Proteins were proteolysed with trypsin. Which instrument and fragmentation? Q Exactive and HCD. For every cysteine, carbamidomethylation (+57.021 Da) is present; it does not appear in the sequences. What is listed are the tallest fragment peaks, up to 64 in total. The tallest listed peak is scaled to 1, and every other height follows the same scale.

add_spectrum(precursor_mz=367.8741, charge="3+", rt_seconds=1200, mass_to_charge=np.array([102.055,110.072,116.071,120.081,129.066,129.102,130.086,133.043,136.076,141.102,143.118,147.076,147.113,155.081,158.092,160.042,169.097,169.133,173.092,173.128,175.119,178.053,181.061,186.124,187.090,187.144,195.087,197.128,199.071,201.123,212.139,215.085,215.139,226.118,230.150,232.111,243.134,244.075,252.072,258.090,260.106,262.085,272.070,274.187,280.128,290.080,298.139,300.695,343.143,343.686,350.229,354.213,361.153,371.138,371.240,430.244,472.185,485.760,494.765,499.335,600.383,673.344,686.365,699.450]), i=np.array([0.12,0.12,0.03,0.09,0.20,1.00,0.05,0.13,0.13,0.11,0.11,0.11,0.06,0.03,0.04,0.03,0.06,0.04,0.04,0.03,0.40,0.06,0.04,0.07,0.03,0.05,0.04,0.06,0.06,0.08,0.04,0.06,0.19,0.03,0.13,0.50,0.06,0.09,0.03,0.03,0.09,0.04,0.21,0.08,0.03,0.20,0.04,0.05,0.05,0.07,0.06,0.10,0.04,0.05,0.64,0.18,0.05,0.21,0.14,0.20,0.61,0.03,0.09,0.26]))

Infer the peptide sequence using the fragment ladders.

In neutral form, the 3+ precursor at m/z 367.8741 has a mass of 1100.600 Da.

y series, C-terminal residue first, counted from water plus a proton (19.018):
y1 175.119: +156.101 = R
y2 274.187: +99.068 = V
y3 371.240: +97.053 = P
y4 499.335: +128.095 = K
y5 600.383: +101.048 = T
y6 699.450: +99.067 = V
MH+ minus the last y ion: 402.16 = a stretch that the mass alone does not identify

These steps get as far as (402.16 Da)VTKPVR, leaving the gaps open.

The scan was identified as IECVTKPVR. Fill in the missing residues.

Gap 402.16 -> IEC[+57.0215] (402.157)
The peptide's calculated mass is 1100.601 Da.

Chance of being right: 0.99
Peak annotations: immonium E at 102.06, immonium C(cam) at 133.04, y1-NH3 at 158.09, int. PV-CO at 169.13, int. VT-CO at 173.13, y1 at 175.12, y3 2+ at 186.12, int. PV at 197.13, int. VT at 201.12, int. TK-H2O at 212.14, a2 at 215.14, int. TK at 230.15, int. CV-CO at 232.11, b2 at 243.13, int. CV at 260.11, int. EC-CO at 262.09, int. EC-H2O at 272.07, y2 at 274.19, int. EC at 290.08, y5 2+ at 300.70, int. CVT-H2O at 343.14, y6 2+ at 350.23, y3-NH3 at 354.21, int. CVT at 361.15, y3 at 371.24, y7 2+ at 430.24, y8-H2O 2+ at 485.76, y8 2+ at 494.77, y4 at 499.34, y5 at 600.38, y6 at 699.45